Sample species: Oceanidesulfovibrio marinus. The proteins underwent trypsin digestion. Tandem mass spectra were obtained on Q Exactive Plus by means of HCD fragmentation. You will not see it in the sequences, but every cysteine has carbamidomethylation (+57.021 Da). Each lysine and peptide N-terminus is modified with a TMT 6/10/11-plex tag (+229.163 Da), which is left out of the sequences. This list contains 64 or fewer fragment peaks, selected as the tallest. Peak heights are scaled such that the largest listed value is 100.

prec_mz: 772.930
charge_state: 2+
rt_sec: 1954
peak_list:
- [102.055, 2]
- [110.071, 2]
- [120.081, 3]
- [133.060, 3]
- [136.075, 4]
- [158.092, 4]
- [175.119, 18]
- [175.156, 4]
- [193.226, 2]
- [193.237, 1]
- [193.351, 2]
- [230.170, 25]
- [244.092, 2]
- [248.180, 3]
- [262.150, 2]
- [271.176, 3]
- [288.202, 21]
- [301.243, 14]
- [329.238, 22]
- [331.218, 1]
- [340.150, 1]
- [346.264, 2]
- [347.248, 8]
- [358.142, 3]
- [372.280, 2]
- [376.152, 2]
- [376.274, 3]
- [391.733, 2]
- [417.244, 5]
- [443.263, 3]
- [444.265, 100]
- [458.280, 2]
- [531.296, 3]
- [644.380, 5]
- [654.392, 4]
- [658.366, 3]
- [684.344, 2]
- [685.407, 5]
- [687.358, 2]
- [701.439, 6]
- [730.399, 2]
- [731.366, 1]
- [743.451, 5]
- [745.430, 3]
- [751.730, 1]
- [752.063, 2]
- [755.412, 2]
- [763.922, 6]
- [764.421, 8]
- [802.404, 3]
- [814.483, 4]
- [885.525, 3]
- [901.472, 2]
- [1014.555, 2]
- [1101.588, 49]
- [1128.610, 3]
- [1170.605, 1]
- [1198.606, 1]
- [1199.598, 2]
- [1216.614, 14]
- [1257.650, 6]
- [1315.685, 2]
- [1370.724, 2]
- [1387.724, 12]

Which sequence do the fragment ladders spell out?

The precursor, m/z 772.930 with charge state 2+, has neutral mass 1543.845 Da.

y series, C-terminal residue first, counted from water plus a proton (19.018):
y1 175.119: +156.101 = R
y2 288.202: +113.083 = L/I
y3 417.244: +129.042 = E
y? 731.366: +314.122 = a gap (could be Q + W, in either order)
y? 802.404: +71.038 = A
y? 901.472: +99.068 = V
y? 1014.555: +113.083 = L/I
y? 1101.588: +87.033 = S
y? 1216.614: +115.026 = maybe D
Subtracting the last y ion from MH+: 328.24 = V with the terminal +229.16

Start at 1.007 (a proton) and follow the b series from the N-terminus:
b1 329.238: +328.231 = V with the terminal +229.16
b2 444.265: +115.027 = maybe D
b3 531.296: +87.031 = S
b4 644.380: +113.084 = L/I
b5 743.451: +99.071 = V
b6 814.483: +71.032 = A
b7 885.525: +71.042 = A
b9 1128.610: +243.085 = a gap (could be D + Q, or E + N, or G + W, in either order)
b10 1257.650: +129.040 = E
b11 1370.724: +113.074 = L/I
Last b ion to whole peptide (MH+, less water): 156.12 = R

Result: V[gap 115.027]SLVAA[gap 243.085]ELR, incomplete where a mass is shown. L = Leu or Ile.

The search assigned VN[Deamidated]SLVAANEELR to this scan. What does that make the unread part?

Gap 115.027 -> N[Deamidated] (115.027)
Gap 243.085 -> NE (243.086)
Calculated mass 1543.841 Da; observed 1543.845 Da.

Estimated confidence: high
Ion assignments: 102.055 [immonium E] | 158.092 [y(1)-NH3] | 175.119 [y(1)] | 230.170 [whole tag] | 244.092 [internal-NE] | 271.176 [y(2)-NH3] | 288.202 [y(2)] | 301.243 [a(1)] | 329.238 [b(1)] | 417.244 [y(3)] | 444.265 [b(2)] | 531.296 [b(3)] | 644.380 [b(4)] | 731.366 [y(6)] | 743.451 [b(5)] | 763.922 [parent-H2O++] | 764.421 [parent-H2O++ isotope] | 802.404 [y(7)] | 814.483 [b(6)] | 885.525 [b(7)] | 901.472 [y(8)] | 1014.555 [y(9)] | 1101.588 [y(10)] | 1128.610 [b(9)] | 1198.606 [y(11)-H2O] | 1199.598 [y(11)-NH3] | 1216.614 [y(11)] | 1257.650 [b(10)] | 1370.724 [b(11)]